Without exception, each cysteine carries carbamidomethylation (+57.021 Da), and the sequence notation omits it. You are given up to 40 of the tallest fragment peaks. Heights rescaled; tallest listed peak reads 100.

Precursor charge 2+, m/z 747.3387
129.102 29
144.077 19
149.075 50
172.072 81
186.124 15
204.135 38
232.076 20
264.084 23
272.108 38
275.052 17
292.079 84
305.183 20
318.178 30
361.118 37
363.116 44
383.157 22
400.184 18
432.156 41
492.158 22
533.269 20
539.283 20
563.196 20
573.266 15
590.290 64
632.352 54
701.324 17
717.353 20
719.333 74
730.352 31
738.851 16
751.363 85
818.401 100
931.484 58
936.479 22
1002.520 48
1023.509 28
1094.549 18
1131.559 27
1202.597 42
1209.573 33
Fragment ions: 204.135 is y2 +GK | 318.178 is y3 +N | 533.269 is y5 +SQ | 590.290 is y6 +G | 719.333 is y7 +E | 818.401 is y8 +V | 931.484 is y9 +I | 1002.520 is y10 +A | 1131.559 is y11 +E | 1202.597 is y12 +A | 292.079 is b2 +MC | 363.116 is b3 +A | 492.158 is b4 +E | 563.196 is b5 +A | 129.102 is y1-H2O | 186.124 is y2-H2O | 573.266 is y6-NH3 | 701.324 is y7-H2O | 264.084 is a2 | 144.077 is int NG-CO | 172.072 is int NG | 232.076 is int CA | 361.118 is int CAE | 432.156 is int CAEA
ID: MCAEAIVEGSQNGK (confident, 99%)
PTMs: only the fixed ones
Calculated mass: 1492.6650 Da
Matched intensity: 66%
Cleavages seen: 10 of 13
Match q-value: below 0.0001
Protein match: Geranylgeranyl diphosphate reductase, chloroplastic (CHLP, Q9CA67)
Taxon: Arabidopsis thaliana
Residues the ladder does not order: M1-C2, S10-Q11, G13-K14

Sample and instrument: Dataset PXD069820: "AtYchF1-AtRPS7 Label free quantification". The sample analysed here came from Arabidopsis thaliana. Recorded for this sample: material: whole seedlings; time: 11 days old. Proteolysis was carried out with trypsin. The measurements used Orbitrap Fusion Lumos as the mass spectrometer and HCD for fragmentation.